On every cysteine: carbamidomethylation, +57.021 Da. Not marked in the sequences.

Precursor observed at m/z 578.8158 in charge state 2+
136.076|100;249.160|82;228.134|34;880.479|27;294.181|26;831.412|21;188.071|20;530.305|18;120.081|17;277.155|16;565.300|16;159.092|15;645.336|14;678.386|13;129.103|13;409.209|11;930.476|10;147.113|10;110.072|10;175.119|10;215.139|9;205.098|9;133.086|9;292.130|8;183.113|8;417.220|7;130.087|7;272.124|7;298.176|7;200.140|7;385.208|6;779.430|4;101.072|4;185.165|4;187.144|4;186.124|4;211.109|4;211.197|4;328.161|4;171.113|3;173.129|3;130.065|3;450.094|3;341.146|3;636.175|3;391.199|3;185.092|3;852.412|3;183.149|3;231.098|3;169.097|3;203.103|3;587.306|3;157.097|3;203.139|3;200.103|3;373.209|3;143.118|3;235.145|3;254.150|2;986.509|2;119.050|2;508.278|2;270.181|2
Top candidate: YITTIGVDFK - 99%
Mods: none | Chemical formula: C55H85N11O16 | Theoretical neutral mass: 1155.6176 Da | Precursor error: -0.5 ppm | Cleavages seen: 8 of 9 | Protein match: Ras-related protein Rab-35 (RAB35, Q15286) | Peptide ends: one end was not made by the enzyme
Peak assignments: immonium F = 120.081 | y1-H2O = 129.103 | y1-NH3 = 130.087 | immonium Y = 136.076 | internal IG-CO = 143.118 | y1 = 147.113 | internal GV = 157.097 | internal IG = 171.113 | internal TT-H2O = 185.092 | internal IT-CO = 187.144 | internal TT = 203.103 | internal IT = 215.139 | a2 = 249.160 | internal IGV = 270.181 | internal GVD = 272.124 | b2 = 277.155 | y2 = 294.181 | internal TTIG = 373.209 | internal IGVD = 385.208 | y3-H2O = 391.199 | y3 = 409.209 | y4 = 508.278 | y5 = 565.300 | y6 = 678.386 | y7 = 779.430 | y8 = 880.479

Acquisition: Biological source: Homo sapiens. Sample conditions: material: brain microvessels; extract: tryptic peptides (FASP). Cleavage enzyme: trypsin. Setup: Q Exactive HF, HCD.